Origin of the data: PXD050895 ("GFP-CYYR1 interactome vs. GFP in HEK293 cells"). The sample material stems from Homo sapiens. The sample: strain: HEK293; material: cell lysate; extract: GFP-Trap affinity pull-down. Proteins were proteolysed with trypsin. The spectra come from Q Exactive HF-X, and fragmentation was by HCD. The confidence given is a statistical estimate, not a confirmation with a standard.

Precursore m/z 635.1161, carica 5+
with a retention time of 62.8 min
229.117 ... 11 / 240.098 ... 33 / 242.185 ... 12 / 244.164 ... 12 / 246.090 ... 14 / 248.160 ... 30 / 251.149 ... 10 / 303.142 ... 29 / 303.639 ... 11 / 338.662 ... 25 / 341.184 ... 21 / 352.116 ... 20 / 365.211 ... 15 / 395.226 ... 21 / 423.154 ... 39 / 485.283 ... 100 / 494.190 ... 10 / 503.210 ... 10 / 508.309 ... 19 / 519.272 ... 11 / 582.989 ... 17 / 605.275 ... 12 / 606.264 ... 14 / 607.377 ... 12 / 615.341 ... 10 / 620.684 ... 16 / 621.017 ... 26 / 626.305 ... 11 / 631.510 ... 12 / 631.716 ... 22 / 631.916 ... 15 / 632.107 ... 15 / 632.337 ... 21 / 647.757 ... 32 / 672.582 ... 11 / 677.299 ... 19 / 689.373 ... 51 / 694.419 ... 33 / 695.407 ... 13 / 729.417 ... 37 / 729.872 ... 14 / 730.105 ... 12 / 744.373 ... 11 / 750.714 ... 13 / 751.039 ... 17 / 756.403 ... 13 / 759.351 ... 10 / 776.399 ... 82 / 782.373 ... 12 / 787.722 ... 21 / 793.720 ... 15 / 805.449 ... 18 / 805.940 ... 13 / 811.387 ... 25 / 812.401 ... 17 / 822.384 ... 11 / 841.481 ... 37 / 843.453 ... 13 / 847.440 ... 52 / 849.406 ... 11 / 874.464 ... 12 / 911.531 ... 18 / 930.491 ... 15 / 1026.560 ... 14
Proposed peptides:
* QQTQHAVEGDCDIHVLKQDGQFSVLFTK - 90%
PTMs: none; Theoretical neutral mass: 3170.5455 Da; Precursor mass error: -0.4 ppm; Backbone bonds with an ion: 13 of 27; Measured neutral mass: 3170.544 Da
Assigned peaks: internal VE = 229.117; b2-NH3 = 240.098; internal LK = 242.185; y2 = 248.160; internal IH = 251.149; b5-H2O^2+ = 303.142; b5-NH3^2+ = 303.639; b6-H2O^2+ = 338.662; y3 = 395.226; y8^2+ = 485.283; y4 = 508.309; y15^3+ = 582.989; b5-H2O = 605.275; b5-NH3 = 606.264; y5 = 607.377; y16^3+ = 620.684; y16^3+ isotope = 621.017; p-H2O^5+ = 631.510; p-NH3^5+ = 631.716; p-NH3^5+ isotope = 631.916; b12-H2O^2+ = 647.757; b6-NH3 = 677.299; y6 = 694.419; y20^3+ = 750.714; y21^3+ = 793.720; y14^2+ = 805.449; y7 = 841.481; y9 = 1026.560